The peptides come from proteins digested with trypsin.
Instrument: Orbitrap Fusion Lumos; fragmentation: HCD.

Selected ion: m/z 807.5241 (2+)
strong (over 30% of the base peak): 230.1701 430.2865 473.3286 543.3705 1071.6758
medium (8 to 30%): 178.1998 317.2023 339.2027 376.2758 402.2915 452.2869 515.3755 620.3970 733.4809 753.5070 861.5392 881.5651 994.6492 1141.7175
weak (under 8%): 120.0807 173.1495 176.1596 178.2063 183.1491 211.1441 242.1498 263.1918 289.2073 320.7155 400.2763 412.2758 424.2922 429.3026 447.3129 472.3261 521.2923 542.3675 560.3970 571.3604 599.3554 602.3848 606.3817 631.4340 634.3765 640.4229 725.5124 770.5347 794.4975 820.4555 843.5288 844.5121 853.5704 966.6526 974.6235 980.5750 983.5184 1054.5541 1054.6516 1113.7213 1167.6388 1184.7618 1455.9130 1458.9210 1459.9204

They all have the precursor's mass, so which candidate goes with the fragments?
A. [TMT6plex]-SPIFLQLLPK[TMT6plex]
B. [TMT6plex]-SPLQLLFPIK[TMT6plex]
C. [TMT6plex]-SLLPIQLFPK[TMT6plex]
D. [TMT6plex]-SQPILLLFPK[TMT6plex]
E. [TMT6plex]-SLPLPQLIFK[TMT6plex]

C, namely [TMT6plex]-SLLPIQLFPK[TMT6plex]. Matched b and y ions: 4 for A, 4 for B, 16 for C, 8 for D and 6 for E.

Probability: 99%
Peak assignments:
376.2758 y1
473.3286 y2
620.3970 y3
733.4809 y4
861.5392 y5
974.6235 y6
1071.6758 y7
1184.7618 y8
317.2023 b1
430.2865 b2
543.3705 b3
640.4229 b4
753.5070 b5
881.5651 b6
994.6492 b7
1141.7175 b8
602.3848 y3-H2O
844.5121 y5-NH3
1054.6516 y7-NH3
412.2758 b2-H2O
289.2073 a1
402.2915 a2
515.3755 a3
725.5124 a5
853.5704 a6
966.6526 a7
1113.7213 a8
183.1491 LP-CO internal
211.1441 LP internal
242.1498 IQ internal
339.2027 PIQ internal
452.2869 LPIQ internal
599.3554 PIQLF internal
120.0807 Imm-F
230.1701 tag ion